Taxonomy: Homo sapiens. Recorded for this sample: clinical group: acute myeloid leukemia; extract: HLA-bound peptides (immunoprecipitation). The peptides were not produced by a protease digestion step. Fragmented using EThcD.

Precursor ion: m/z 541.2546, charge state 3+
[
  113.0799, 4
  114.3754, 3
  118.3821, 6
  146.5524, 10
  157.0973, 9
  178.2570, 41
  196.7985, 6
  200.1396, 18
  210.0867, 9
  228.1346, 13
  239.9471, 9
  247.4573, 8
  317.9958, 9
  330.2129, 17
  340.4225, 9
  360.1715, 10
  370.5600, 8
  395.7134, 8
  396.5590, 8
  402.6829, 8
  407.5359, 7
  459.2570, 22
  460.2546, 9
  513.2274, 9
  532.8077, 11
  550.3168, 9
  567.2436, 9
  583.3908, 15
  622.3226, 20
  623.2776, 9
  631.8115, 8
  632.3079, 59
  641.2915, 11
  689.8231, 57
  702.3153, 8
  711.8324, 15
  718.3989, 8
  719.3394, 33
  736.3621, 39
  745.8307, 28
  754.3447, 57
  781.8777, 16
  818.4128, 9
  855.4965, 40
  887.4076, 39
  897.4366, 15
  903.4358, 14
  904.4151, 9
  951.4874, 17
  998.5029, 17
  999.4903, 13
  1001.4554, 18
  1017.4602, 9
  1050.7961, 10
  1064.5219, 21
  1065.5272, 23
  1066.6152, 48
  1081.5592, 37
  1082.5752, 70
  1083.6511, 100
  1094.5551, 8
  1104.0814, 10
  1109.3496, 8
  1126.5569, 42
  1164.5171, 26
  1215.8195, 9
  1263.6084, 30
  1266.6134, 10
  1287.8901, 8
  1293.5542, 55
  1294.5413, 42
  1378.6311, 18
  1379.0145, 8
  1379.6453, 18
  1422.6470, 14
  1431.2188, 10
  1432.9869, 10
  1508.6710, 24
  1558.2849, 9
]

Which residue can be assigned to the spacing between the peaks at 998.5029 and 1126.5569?
That is a gap of 128.0540, so it matches glutamine (Q) (residue mass 128.0586).

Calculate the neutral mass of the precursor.
1620.742 Da, calculated as (m/z − 1.00728) × 3.

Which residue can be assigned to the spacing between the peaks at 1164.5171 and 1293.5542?
With a residue mass of 129.0426, glutamate (E) matches the gap of 129.0371.

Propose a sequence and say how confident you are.
SPKEYNVYQHDEL (firm, 99%)

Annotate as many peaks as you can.
157.10 b3²⁺, 330.21 c3, 360.17 b6²⁺, 402.68 y6²⁺, 459.26 c4, 513.23 y4, 622.32 c5, 623.28 y5-H2O, 632.31 c10²⁺, 641.29 y5, 689.82 c11²⁺, 702.32 b6-NH3, 719.34 b6, 736.36 c6, 745.83 b12²⁺, 754.34 c12²⁺, 818.41 b7, 887.41 z7, 903.44 y7, 998.50 c8, 1001.46 z8, 1017.46 y8, 1126.56 c9, 1164.52 z9, 1263.61 c10, 1293.55 z10, 1378.63 c11, 1379.65 c11 13C, 1422.65 z11+H